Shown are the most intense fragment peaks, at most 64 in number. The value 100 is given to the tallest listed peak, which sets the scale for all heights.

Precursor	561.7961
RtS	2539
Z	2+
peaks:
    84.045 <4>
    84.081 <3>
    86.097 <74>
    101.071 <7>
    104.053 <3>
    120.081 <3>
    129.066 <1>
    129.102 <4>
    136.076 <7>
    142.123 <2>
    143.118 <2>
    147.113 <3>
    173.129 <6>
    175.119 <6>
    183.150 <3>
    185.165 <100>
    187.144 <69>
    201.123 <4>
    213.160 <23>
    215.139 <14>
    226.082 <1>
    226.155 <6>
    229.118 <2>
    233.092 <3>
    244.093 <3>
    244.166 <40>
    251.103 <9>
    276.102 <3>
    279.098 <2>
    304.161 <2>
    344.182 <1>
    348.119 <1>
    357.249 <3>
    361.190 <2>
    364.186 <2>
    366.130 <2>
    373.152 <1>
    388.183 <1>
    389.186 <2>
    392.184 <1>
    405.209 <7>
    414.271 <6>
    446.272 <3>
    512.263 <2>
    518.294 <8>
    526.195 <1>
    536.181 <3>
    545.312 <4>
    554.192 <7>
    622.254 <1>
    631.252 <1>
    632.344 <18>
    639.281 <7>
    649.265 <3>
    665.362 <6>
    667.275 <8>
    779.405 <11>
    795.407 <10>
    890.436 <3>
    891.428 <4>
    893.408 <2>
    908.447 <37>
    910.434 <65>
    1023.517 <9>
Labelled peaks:
| m/z | ion |
|---|---|
| 175.12 | y1 +R |
| 304.16 | y2 +E |
| 405.21 | y3 +T |
| 518.29 | y4 +L |
| 665.36 | y5 +F |
| 779.41 | y6 +N |
| 908.45 | y7 +E |
| 215.14 | b2 +TI |
| 344.18 | b3 +E |
| 388.18 | y3-NH3 |
| 890.44 | y7-H2O |
| 891.43 | y7-NH3 |
| 187.14 | a2 |
| 84.05 | E-H2O immonium |
| 86.10 | L/I immonium |
| 120.08 | F immonium |
What it could be:
#1 TIENFLTER [0.90]
PTMs: none; Elemental formula: C49H79N13O17; Theoretical neutral mass: 1121.5717 Da; Explained intensity: 38%; Backbone bonds with an ion: 7 of 8; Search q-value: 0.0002; Taxon: Synechocystis sp.; Precursor neutral mass: 1121.578 Da

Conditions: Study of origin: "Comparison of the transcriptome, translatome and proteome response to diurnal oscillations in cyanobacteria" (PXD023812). The sample derives from Synechocystis sp. PCC 6803 substr. GT-I. Sample conditions: strain: PCC 6803 substrain GT-I; material: cells; medium: BG-11; setting: turbidostat photobioreactor, artificial day-night light regime, 7% CO2. The protease here was trypsin. Instrument: Q Exactive HF, HCD.